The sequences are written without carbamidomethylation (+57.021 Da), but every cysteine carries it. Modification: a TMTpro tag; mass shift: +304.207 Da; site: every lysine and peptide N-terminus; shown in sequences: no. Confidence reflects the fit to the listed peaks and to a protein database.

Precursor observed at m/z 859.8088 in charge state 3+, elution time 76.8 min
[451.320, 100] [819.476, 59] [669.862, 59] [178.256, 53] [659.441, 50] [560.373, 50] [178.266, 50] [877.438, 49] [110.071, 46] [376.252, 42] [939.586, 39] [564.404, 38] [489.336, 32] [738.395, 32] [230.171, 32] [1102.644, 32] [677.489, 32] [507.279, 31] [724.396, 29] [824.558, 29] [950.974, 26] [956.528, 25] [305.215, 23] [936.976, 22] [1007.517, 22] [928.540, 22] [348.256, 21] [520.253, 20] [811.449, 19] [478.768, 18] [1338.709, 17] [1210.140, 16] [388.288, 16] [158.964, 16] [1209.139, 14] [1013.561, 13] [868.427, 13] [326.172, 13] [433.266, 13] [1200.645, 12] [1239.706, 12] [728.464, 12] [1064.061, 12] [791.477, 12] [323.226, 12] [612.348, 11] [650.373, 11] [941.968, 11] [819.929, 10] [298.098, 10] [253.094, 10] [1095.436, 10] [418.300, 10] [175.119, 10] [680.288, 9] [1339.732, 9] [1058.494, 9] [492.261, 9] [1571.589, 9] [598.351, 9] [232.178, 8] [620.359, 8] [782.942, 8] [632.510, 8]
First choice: ALAVCHGPLDHYDFLIK, confident
Elemental formula: C107[13C]14H187N25[15N]4O30S
Matched intensity: 71%
Cleavages seen: 15 of 16
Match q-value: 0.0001
Measured neutral mass: 2576.405 Da
Order not fixed by the main ion series: P8-L9
Fragment assignments: y1 +K (451.320); y2 +I (564.404); y3 +L (677.489); y4 +F (824.558); y5 +D (939.586); y6 +Y (1102.644); y7 +H (1239.706); y7 2+ (620.359); y10 2+ +PLD (782.942); y11 2+ +G (811.449); b1 +A (376.252); b2 +L (489.336); b3 +A (560.373); b4 +V (659.441); b5 +C (819.476); b6 +H (956.528); b6 2+ (478.768); b7 +G (1013.561); b7 2+ (507.279); b9 2+ +PL (612.348); b10 +D (1338.709); b10 2+ (669.862); b11 2+ +H (738.395); b12 2+ +Y (819.929); b13 2+ +D (877.438); b14 2+ +F (950.974); b15 2+ +L (1007.517); b16 2+ +I (1064.061); b13-H2O 2+ (868.427); b14-H2O 2+ (941.968); a1 (348.256); a5 (791.477); a6 (928.540); internal DH (253.094); internal CH (298.098); internal PLD (326.172); H immonium (110.071); tag ion (305.215)

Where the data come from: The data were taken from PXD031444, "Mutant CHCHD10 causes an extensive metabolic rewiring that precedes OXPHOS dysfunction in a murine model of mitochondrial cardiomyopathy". Source organism: Mus musculus. The sample: material: heart. The digestion used trypsin. The instrument was Orbitrap Fusion Lumos, and the fragmentation method was HCD.